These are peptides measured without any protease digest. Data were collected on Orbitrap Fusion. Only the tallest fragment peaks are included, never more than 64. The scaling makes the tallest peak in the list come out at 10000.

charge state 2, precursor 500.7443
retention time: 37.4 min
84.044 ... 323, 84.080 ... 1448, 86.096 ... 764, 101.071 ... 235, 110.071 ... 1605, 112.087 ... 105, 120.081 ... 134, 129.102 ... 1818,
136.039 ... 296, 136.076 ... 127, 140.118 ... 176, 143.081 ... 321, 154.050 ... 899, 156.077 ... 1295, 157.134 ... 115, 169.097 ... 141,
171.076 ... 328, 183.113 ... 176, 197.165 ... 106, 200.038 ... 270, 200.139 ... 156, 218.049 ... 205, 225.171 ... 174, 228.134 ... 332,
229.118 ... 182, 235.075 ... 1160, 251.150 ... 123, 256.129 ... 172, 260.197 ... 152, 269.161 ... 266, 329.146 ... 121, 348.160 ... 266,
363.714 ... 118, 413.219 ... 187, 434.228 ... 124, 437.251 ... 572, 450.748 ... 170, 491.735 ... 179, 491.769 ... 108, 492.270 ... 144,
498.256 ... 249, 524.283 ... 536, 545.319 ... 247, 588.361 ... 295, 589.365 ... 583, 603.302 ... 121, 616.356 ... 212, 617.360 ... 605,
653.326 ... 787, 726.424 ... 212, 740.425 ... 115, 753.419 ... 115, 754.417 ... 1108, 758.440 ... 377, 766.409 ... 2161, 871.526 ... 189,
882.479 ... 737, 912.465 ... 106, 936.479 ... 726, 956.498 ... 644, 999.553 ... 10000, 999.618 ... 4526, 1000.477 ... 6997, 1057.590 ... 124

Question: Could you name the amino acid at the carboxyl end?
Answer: It is histidine (H).

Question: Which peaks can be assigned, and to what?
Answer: 156.077 is y1, 269.161 is y2, 437.251 is y4, 524.283 is y5, 653.326 is y6, 766.409 is y7, 235.075 is b2, 348.160 is b3, 251.150 is y2-H2O, 171.076 is b2-CH4SO, 491.735 is precursor-H2O++, 1000.477 is precursor, 256.129 is int(SPA), 84.044 is E-H2O immonium, 86.096 is L/I immonium, 110.071 is H immonium

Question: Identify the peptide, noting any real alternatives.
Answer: SM[+15.9949]LESPALH
Match confidence: high

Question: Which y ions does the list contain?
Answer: y1, y2, y4, y5, y6 and y7.

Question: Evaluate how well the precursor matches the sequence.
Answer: Taking 500.7420 as the calculated m/z, the error equals +4.5 ppm.

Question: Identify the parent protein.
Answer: Nuclear pore complex protein Nup153 (NUP153, P49790), residues 139 to 147.

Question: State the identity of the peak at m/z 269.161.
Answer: The annotation at m/z 269.161 is y2, which stands for the last 2 residues (LH), charge 1+.